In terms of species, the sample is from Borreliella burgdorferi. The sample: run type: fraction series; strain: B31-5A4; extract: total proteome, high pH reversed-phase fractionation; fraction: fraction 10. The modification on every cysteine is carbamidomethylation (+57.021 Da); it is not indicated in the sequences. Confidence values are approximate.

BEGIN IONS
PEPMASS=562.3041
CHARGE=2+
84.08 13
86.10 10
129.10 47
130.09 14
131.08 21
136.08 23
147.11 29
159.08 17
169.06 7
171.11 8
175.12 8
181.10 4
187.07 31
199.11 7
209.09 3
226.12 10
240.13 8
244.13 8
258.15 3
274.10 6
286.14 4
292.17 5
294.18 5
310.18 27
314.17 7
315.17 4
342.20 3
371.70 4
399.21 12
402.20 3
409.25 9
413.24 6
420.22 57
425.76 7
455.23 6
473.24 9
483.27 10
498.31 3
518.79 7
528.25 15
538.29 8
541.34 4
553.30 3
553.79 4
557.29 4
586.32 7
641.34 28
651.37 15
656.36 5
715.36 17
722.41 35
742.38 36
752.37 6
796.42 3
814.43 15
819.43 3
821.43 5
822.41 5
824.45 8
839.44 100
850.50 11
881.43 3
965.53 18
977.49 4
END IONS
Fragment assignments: 147.11 = y1; 310.18 = y2; 538.29 = y4; 651.37 = y5; 258.15 = b2; 473.24 = b4; 586.32 = b5; 814.43 = b7; 977.49 = b8; 129.10 = y1-H2O; 130.09 = y1-NH3; 292.17 = y2-H2O; 240.13 = b2-H2O; 455.23 = b4-H2O; 796.42 = b7-H2O; 399.21 = b7-NH3(2+); 553.30 = precursor-H2O(2+); 553.79 = precursor-NH3(2+); 342.20 = internal LN(deam)L; 84.08 = imm. K-NH3; 86.10 = imm. L/I; 136.08 = imm. Y
Likeliest peptide: EKTNLN(deam)LYK [99%]
Backbone bonds with an ion: 5 of 8
Order taken from the database: E1-K2, T3-N4, N6-L7